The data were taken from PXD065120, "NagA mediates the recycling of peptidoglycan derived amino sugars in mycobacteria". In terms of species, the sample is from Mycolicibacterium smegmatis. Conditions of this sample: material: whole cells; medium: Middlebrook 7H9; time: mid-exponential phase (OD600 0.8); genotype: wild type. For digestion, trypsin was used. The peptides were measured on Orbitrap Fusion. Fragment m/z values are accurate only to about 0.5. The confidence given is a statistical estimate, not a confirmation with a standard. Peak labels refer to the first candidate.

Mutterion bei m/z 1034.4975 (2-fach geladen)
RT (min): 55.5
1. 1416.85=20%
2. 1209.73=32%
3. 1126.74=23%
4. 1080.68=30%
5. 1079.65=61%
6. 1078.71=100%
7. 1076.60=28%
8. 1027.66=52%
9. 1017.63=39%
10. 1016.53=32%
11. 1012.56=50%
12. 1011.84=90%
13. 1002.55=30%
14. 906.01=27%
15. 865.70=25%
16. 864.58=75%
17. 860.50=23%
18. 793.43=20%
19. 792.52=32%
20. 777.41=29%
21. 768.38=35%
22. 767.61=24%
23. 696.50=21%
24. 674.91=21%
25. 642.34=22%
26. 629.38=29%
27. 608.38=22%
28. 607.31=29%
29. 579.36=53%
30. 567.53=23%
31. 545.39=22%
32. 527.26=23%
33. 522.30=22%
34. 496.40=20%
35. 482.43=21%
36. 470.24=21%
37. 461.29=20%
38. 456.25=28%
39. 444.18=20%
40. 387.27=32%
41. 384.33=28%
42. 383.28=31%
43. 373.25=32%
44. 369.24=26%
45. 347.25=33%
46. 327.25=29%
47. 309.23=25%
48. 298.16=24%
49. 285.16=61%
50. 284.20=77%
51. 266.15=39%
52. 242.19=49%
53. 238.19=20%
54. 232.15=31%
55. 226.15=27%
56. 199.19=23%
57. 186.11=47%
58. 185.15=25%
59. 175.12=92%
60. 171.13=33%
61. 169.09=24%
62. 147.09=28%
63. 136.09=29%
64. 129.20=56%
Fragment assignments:
129.20	y1-H2O
136.09	immonium Y
147.09	y1
171.13	a2
199.19	b2
238.19	b3-H2O
266.15	y2-H2O
284.20	y2
309.23	b4-H2O
327.25	b4
383.28	y3
456.25	b5-H2O
496.40	y4
527.26	b6-H2O
545.39	b6
567.53	y5
696.50	y6
767.61	y7
777.41	b8-H2O
864.58	y8
865.70	y8 isotope
1027.66	y9
1126.74	y10
Best match: TPGAM(+15.99)ASYM(+15.99)VYPAEALVHK
ID confidence: high
PTMs: oxidation on M5 and oxidation on M9; Formula: C92H142N22O28S2; Theoretical neutral mass: 2066.9805 Da; Bond coverage: 13 of 18; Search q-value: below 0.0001; Protein match: Erythritol/L-threitol dehydrogenase (eltD, A0QXD8); Location: 135-153; Species: Mycolicibacterium smegmatis; Order taken from the database: T1-P2, G3-A4, M5-A6, S7-M9